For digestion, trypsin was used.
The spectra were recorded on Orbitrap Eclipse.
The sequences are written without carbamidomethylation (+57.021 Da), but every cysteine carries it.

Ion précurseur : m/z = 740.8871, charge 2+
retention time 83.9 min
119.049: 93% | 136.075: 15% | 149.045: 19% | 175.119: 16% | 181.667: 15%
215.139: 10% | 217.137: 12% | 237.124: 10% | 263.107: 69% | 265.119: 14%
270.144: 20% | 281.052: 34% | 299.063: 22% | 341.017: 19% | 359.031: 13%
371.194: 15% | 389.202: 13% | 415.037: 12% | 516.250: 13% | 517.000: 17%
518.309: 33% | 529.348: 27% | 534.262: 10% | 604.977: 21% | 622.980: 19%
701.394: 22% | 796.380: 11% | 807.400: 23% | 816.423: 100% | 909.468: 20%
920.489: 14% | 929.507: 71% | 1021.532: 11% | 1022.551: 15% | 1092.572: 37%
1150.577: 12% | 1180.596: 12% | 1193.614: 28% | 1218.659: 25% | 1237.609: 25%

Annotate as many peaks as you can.
- 175.119: y(1) +R
- 529.348: y(5)
- 701.394: y(7) +GD
- 816.423: y(8) +D
- 929.507: y(9) +I
- 1092.572: y(10) +Y
- 1193.614: y(11) +T
- 389.202: b(4)
- 270.144: b(3)-H2O
- 371.194: b(4)-H2O
- 534.262: b(5)-H2O
- 136.075: immonium Y

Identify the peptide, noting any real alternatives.
SSITYIDGDAGILR
Confidence: 0.99
Probable co-eluting peptide: LMSETLSSDPVFR, 2+, precursor 741.37. Ions: y(4) 518.309, y(7) 807.400, y(8) 920.489, y(9) 1021.532, y(10) 1150.577, y(11) 1237.609